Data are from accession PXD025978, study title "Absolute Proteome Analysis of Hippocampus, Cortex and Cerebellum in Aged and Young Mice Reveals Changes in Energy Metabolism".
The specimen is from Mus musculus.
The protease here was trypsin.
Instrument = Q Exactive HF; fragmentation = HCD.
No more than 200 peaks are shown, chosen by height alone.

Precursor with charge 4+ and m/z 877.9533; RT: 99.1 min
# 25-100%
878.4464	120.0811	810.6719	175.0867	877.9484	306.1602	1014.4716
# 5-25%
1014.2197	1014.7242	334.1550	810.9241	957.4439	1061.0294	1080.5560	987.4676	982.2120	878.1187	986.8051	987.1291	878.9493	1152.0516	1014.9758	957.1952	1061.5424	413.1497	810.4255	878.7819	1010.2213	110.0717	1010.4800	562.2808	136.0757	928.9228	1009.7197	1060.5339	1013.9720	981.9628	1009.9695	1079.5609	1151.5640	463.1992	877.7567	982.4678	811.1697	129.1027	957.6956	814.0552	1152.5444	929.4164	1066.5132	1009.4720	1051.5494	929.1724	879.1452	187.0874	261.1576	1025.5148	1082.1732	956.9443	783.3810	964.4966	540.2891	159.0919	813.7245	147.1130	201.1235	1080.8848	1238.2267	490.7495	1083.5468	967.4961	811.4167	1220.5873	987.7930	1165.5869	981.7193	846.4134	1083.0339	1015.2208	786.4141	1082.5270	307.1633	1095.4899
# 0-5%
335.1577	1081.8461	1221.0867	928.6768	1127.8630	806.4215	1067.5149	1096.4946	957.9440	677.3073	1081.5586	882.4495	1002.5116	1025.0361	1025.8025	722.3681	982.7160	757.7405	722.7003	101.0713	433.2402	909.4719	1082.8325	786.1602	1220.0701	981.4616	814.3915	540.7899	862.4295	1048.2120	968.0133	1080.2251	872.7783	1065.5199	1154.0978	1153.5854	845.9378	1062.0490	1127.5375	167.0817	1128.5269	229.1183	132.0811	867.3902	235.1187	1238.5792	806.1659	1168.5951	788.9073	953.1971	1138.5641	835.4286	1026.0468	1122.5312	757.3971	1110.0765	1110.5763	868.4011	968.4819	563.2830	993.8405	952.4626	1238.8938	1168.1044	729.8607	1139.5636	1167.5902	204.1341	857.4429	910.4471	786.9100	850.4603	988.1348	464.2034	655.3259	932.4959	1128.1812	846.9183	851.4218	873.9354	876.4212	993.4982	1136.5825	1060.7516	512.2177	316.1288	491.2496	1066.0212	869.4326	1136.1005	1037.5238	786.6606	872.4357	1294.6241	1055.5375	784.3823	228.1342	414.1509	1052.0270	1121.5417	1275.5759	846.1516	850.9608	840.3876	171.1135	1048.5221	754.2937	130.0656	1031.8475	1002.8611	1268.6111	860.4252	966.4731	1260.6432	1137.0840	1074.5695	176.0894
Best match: IGRTHTQDAVPLTLGQEFSGYVQQVQYAM(ox)VR
Conf.: low
Peak identities:
- 101.0713: imm(Q)
- 110.0717: imm(H)
- 120.0811: imm(F)
- 136.0757: imm(Y)
- 171.1135: b2+
- 490.7495: b9++
- 491.2496: b9++ isotope
- 655.3259: y5+
- 783.3810: y6+
- 784.3823: y6+ isotope
- 846.4134: y14++
- 846.9183: y14++ isotope
- 877.9484: parent++++
- 882.4495: y7+
- 1074.5695: y9-CH4SO+
- 1079.5609: b10+
- 1121.5417: y9-NH3+
- 1138.5641: y9+
- 1139.5636: y9+ isotope
Likely interfering peptide: FWEVISDEHGIDPTGTYHGDSDLQLDRISVYYNEATGGK (5+), giving y1+ 147.1130, y2+ 204.1341, y3+ 261.1576, b2+ 334.1550, y5+ 433.2402, b3+ 463.1992, y6+ 562.2808